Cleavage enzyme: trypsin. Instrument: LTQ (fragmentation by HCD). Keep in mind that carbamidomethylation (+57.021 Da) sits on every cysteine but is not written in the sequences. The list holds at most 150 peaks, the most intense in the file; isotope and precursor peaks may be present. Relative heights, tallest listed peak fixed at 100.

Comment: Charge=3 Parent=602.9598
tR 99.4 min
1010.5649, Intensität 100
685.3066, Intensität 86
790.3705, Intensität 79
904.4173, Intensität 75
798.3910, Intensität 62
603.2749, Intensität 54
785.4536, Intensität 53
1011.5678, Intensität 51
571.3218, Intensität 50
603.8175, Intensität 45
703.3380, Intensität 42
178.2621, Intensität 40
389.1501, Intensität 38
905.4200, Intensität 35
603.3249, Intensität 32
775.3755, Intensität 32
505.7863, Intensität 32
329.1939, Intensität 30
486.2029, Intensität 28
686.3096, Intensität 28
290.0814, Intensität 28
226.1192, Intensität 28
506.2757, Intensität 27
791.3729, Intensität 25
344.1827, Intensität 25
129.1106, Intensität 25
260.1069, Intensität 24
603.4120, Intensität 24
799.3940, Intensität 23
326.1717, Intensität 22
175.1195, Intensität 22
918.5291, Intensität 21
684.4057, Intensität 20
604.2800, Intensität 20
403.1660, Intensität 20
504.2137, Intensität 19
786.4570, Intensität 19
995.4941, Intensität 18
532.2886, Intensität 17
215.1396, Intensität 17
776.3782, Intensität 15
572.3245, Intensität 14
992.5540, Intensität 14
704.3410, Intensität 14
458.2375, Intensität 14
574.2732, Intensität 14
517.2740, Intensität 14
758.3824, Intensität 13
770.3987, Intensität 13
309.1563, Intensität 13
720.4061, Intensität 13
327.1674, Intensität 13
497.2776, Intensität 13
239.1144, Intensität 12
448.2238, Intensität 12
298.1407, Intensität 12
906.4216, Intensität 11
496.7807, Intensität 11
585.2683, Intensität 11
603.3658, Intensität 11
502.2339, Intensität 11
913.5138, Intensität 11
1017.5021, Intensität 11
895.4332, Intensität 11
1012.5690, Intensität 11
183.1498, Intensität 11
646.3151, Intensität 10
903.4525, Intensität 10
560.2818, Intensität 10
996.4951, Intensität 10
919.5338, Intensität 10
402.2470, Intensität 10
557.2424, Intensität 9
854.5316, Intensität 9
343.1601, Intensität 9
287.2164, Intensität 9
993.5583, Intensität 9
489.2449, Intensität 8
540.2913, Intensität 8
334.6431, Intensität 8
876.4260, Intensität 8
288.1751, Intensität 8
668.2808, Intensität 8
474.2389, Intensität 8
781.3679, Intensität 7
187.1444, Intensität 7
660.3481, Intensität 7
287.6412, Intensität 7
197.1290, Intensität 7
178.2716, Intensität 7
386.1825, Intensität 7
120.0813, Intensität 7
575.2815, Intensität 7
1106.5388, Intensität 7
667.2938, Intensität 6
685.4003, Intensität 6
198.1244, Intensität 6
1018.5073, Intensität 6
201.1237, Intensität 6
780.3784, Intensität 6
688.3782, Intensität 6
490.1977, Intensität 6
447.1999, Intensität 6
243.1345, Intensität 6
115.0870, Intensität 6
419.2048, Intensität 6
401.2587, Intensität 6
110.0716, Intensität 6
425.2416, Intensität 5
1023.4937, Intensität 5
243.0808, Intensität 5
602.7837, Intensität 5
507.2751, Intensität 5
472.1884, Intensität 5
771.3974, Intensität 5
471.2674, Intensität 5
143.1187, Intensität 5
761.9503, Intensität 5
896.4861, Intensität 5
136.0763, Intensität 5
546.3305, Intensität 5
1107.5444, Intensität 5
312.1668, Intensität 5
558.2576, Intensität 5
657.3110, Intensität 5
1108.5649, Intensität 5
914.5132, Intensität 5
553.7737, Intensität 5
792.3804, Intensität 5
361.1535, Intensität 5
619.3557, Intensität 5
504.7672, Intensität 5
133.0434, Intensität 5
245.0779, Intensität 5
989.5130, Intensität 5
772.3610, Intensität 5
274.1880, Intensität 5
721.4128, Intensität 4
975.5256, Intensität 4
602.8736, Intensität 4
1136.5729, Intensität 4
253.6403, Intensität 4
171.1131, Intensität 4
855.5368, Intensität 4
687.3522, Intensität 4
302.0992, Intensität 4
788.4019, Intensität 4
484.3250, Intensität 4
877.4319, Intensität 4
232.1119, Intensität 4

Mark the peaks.
175.1195 [y1], 274.1880 [y2], 402.2470 [y3], 517.2740 [y4], 646.3151 [y5], 703.3380 [y6], 790.3705 [y7], 903.4525 [y8], 419.2048 [b3], 532.2886 [b4], 660.3481 [b6], 775.3755 [b7], 904.4173 [b8], 1017.5021 [b9], 772.3610 [y7-18], 876.4260 [a8], 989.5130 [a9], 302.0992 [internal GDE], 343.1601 [internal DQV], 120.0813 [immonium F], 704.3410 [y6 13C], 776.3782 [b7 13C], 791.3729 [y7 13C], 792.3804 [y7 13C2], 877.4319 [a8 13C], 905.4200 [b8 13C], 906.4216 [b8 13C2], 1018.5073 [b9 13C]

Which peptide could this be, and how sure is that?
RFDIAGDELSGEDQVR
Estimated probability: 99%
Apparently also in the isolation window: THFGNQIPQTIIEPGR/3 at m/z 603.32, with 239.1144 [b2], 329.1939 [y3], 386.1825 [b3], 458.2375 [y4], 571.3218 [y5], 684.4057 [y6], 685.3066 [b6], 785.4536 [y7], 798.3910 [b7], 913.5138 [y8], 1010.5649 [y9]